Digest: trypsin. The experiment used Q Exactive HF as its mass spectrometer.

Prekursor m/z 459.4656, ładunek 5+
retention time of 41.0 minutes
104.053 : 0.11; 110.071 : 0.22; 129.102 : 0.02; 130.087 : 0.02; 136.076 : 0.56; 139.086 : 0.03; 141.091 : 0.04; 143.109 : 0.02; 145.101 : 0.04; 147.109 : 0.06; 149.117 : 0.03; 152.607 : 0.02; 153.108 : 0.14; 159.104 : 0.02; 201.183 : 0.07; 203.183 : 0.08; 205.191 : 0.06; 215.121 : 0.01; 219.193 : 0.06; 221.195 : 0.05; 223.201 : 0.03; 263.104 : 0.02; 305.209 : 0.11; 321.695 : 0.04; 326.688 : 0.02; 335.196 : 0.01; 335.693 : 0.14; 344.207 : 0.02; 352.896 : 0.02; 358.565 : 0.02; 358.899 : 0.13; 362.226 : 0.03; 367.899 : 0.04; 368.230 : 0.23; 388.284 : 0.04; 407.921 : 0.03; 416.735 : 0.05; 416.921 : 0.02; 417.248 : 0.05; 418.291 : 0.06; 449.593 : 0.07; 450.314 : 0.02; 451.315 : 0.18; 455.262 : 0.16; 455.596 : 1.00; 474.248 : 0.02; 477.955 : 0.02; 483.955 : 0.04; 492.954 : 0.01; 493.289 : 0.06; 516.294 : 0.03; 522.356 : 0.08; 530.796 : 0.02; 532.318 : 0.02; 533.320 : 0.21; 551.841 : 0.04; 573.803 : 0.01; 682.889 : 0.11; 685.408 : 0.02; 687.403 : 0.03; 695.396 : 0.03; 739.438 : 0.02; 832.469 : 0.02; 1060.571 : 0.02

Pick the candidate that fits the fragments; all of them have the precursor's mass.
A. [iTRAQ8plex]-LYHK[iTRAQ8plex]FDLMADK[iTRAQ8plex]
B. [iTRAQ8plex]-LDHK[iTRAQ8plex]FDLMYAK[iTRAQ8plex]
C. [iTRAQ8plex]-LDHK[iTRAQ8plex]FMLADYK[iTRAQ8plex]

The answer is B.

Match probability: 0.99
Matched peaks: y1 (451.315), y2 (522.356), y3 (685.408), b1 (418.291), b2 (533.320), b3++ (335.693), b4++ (551.841), b4+++ (368.230), b5+++ (417.248), b6++ (682.889), b6+++ (455.596), b7++ (739.438), b7+++ (493.289), b3-H2O++ (326.688), internal K[iTRAQ8plex]FD (695.396), imm. M (104.053), imm. H (110.071), imm. Y (136.076), whole tag (305.209)